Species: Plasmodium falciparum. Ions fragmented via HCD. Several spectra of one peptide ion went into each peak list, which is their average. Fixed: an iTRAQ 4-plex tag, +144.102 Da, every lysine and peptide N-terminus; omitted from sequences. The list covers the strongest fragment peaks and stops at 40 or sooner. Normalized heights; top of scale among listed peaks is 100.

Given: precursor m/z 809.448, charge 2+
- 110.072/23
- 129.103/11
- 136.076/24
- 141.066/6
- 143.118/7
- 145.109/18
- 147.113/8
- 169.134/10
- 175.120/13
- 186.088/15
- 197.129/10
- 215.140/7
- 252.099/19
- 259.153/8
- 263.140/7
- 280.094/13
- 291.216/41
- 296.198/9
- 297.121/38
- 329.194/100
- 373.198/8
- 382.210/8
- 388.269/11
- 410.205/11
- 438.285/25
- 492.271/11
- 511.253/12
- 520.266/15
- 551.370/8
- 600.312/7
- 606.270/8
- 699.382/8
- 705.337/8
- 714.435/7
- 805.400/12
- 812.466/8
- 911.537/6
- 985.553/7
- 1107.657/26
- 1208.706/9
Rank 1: NNFLGDVYIFK [99%]
PTMs: only the fixed ones
Molecular formula: C72[13C]6H116N16[15N]2O19
Intensity explained: 30%
Order taken from the database: G5-D6
Matched peaks:
m/z 291.216: y1
m/z 438.285: y2
m/z 136.076: imm(Y)
m/z 145.109: whole tag
m/z 520.266: b3
m/z 805.400: b6
m/z 492.271: a3
m/z 373.198: b2
m/z 551.370: y3
m/z 259.153: b1
m/z 985.553: y7
m/z 714.435: y4